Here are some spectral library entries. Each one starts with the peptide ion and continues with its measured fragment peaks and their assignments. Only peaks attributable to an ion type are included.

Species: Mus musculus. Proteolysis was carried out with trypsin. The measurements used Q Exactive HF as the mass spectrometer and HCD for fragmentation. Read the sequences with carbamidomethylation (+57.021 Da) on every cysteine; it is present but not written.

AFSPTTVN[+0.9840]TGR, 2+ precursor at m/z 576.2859
333.187/100% [y3]
120.081/93% [immonium F]
191.117/61% [a2]
448.214/50% [y4]
175.119/43% [y1]
219.112/39% [b2]
648.327/31% [y6]
846.430/26% [y8]
749.375/26% [y7]
547.279/19% [y5]
185.092/14% [internal-SP]
157.097/14% [internal-SP-CO]
171.112/14% [internal-PT-CO]
933.461/12% [y9]
158.092/11% [y1-NH3]
423.717/7% [y8^2]
173.128/7% [internal-TV-CO]
300.154/6% [internal-PTT]
181.097/6% [internal-PT-H2O]
201.123/6% [internal-TV]
217.080/6% [internal-N[+0.9840]T]
199.107/5% [internal-PT]
235.108/5% [internal-FS]
286.139/4% [internal-SPT]
282.145/4% [internal-PTT-H2O]
Estimated confidence: 0.99

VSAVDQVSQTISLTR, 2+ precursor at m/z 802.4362
905.502/100% [y8]
1247.655/72% [y11]
240.133/61% [b3-H2O]
1004.568/47% [y9]
258.144/36% [b3]
169.097/34% [b2-H2O]
372.223/31% [y3-NH3]
1132.624/29% [y10]
175.118/25% [y1]
476.283/24% [y4]
690.408/24% [y6]
343.161/16% [internal-VDQ]
818.468/14% [y7]
187.107/12% [b2]
589.361/9% [y5]
582.286/9% [b6-H2O]
Estimated confidence: 0.99

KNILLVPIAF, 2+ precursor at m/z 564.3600
120.081/100% [immonium F]
166.086/71% [y1]
681.464/66% [b6]
237.122/26% [y2]
582.394/18% [b5]
226.118/18% [b2-NH3]
282.181/17% [internal-PIA]
447.257/12% [y4]
341.217/12% [internal-NIL]
469.312/9% [b4]
356.229/9% [b3]
778.512/5% [b7]
891.596/4% [b8]
Estimated confidence: 0.99